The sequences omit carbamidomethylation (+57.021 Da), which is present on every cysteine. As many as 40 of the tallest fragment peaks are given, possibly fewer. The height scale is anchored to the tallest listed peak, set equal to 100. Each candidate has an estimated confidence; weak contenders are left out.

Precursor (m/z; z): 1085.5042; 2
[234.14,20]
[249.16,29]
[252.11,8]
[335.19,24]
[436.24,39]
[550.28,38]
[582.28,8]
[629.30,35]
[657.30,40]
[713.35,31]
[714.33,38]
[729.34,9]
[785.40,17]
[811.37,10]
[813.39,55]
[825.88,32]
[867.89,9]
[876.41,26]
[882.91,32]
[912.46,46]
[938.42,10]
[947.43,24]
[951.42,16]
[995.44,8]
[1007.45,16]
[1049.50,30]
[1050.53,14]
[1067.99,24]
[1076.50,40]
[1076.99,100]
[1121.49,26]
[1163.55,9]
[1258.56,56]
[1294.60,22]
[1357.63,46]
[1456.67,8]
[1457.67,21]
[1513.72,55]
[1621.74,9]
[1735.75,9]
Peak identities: y2 234.14, y3 335.19, y4 436.24, y5 550.28, y6 713.35, y7 876.41, y8 1007.45, y9 1121.49, y10 1258.56, y11 1357.63, y12 1456.67, y13 1513.72, y14²⁺ 825.88, y15²⁺ 882.91, y16²⁺ 947.43, b5 657.30, b6 714.33, b7 813.39, b8 912.46, b9 1049.50, b10 1163.55, b10²⁺ 582.28, b11 1294.60, b12 1457.67, b12²⁺ 729.34, b14²⁺ 867.89, y16-H2O²⁺ 938.42, a2 249.16, a5 629.30, prec-H2O²⁺ 1076.50, prec-NH3²⁺ 1076.99, internal NH 252.11
Interpretation: YIENHGVVHNMYYNTTSK
How sure: 99%
Chemical formula: C96H140N26O30S; Monoisotopic mass: 2168.9949 Da; Precursor error: -0.5 ppm; Bonds covered: 15 of 17; Organism: Homo sapiens; Residues whose order the peaks leave open: Y1-I2, S17-K18

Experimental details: Origin (species): Homo sapiens. The enzyme used for digestion was trypsin. Precursors were fragmented using HCD.